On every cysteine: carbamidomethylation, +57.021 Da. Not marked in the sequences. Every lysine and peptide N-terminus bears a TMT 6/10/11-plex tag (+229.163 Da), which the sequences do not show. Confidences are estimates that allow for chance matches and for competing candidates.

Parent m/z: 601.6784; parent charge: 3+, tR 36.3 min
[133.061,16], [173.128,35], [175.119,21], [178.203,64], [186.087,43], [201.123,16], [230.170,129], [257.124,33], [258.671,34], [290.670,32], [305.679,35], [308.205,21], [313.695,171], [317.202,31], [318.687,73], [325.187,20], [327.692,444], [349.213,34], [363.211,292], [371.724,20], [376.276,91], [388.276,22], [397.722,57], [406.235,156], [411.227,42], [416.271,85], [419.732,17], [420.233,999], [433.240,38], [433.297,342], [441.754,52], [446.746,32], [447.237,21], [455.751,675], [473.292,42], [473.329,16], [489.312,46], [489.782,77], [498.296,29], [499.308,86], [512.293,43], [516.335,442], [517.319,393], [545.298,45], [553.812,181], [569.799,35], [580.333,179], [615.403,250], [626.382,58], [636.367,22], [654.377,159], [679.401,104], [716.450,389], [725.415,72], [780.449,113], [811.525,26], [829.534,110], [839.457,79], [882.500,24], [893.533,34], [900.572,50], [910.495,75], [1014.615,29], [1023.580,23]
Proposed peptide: SVTHANALTVM[+15.9949]GK
Probability correct: 99%
Molecular formula: C72[13C]8H137N19[15N]2O23S | Theoretical neutral mass: 1802.0126 Da | Precursor error: +0.4 ppm | Cleavages seen: 12 of 12 | Measured neutral mass: 1802.013 Da | Stretches of unproven order: none
Marked peaks:
376.276 → y_1
433.297 → y_2
580.333 → y_3
290.670 → y_3 2+
679.401 → y_4
780.449 → y_5
893.533 → y_6
317.202 → b_1
416.271 → b_2
517.319 → b_3
654.377 → b_4
327.692 → b_4 2+
725.415 → b_5
363.211 → b_5 2+
839.457 → b_6
420.233 → b_6 2+
910.495 → b_7
455.751 → b_7 2+
1023.580 → b_8
512.293 → b_8 2+
516.335 → y_3-CH4SO
258.671 → y_3-CH4SO 2+
615.403 → y_4-CH4SO
716.450 → y_5-CH4SO
829.534 → y_6-CH4SO
900.572 → y_7-CH4SO
1014.615 → y_8-CH4SO
499.308 → b_3-H2O
636.367 → b_4-H2O
318.687 → b_4-H2O 2+
411.227 → b_6-H2O 2+
446.746 → b_7-H2O 2+
447.237 → b_7-NH3 2+
553.812 → b_9-H2O 2+
388.276 → a_2
626.382 → a_4
882.500 → a_7
173.128 → internal-VT-CO
186.087 → internal-AN
201.123 → internal-VT
257.124 → internal-ANA
230.170 → cleaved tag

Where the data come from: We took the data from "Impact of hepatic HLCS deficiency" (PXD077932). The sample analysed here came from Mus musculus. Recorded for this sample: run type: fraction series; material: liver; genotype: Hlcs floxed; time: 24 h fasted; tmt mix: eGFP-injected control and iCre-injected Hlcs liver knockout; fraction: 7. Digest: trypsin. Fragmentation by HCD; spectra measured on Orbitrap Fusion Lumos.